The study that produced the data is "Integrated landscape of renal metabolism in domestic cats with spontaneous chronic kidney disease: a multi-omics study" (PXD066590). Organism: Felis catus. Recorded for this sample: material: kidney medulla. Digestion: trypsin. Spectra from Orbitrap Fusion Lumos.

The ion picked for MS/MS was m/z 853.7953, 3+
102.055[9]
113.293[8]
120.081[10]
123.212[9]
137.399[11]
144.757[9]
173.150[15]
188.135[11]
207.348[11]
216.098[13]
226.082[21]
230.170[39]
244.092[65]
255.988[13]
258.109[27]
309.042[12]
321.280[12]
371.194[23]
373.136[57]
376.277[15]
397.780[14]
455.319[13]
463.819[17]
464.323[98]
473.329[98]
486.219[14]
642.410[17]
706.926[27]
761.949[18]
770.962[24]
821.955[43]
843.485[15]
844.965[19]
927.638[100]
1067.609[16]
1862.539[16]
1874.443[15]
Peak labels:
376.277,y1
473.329,y2
927.638,y4
464.323,y4++
642.410,y7++
706.926,y8++
770.962,y9++
244.092,b2
373.136,b3
486.219,b4
455.319,y2-H2O
761.949,y9-H2O++
843.485,y10-H2O++
226.082,b2-H2O
216.098,a2
258.109,int EQ
371.194,int LEQ
102.055,imm(E)
230.170,intact tag
Proposed sequence: NEELEQLYQEQEVPK[+229.1629]PK[+229.1629], firm
PTMs: a TMT 6/10/11-plex tag on K15 and a TMT 6/10/11-plex tag on K17 | Elemental formula: C108[13C]8H185N25[15N]2O37 | Theoretical neutral mass: 2558.3634 Da | Precursor mass error: +0.3 ppm | Explained intensity: 73% | Measured neutral mass: 2558.364 Da | Order taken from the database: N1-E2, E5-Y8, Q11-V13, P14-K15